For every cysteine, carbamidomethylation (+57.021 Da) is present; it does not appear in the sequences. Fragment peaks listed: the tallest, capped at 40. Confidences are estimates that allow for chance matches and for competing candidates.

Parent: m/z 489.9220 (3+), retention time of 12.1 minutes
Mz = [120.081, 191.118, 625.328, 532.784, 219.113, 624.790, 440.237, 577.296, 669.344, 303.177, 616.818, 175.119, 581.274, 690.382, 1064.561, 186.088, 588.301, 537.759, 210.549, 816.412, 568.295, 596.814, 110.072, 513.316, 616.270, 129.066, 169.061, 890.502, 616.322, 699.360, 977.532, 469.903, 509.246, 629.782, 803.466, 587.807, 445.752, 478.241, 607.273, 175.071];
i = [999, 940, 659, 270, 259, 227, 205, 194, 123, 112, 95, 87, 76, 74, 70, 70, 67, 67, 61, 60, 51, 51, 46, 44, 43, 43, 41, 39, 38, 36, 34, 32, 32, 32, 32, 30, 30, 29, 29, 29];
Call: AFGQSSSLIHHQR (near certain, 99%)
Theoretical neutral mass: 1466.7379 Da | Error: +4.3 ppm | Share of listed intensity explained: 81% | Bonds covered: 11 of 12 | Species: Homo sapiens | Residues the ladder does not order: A1-F2
Annotated peaks:
immonium F 120.081
a(2) 191.118
y(11)++ 625.328
y(9)++ 532.784
b(2) 219.113
y(3) 440.237
y(4) 577.296
y(2) 303.177
y(11)-NH3++ 616.818
y(1) 175.119
y(5) 690.382
y(9) 1064.561
internal-GQ 186.088
y(10)-NH3++ 588.301
y(10)++ 596.814
immonium H 110.072
y(7) 890.502
y(11)-H2O++ 616.322
y(8) 977.532
y(6) 803.466
y(10)-H2O++ 587.807
y(7)++ 445.752
internal-SS 175.071

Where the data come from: The sample material stems from Homo sapiens. Sample details: strain: U2OS; material: cells; method: Q Exactive HF; fraction: F5. Digestion was done with trypsin. The data were collected using HCD fragmentation.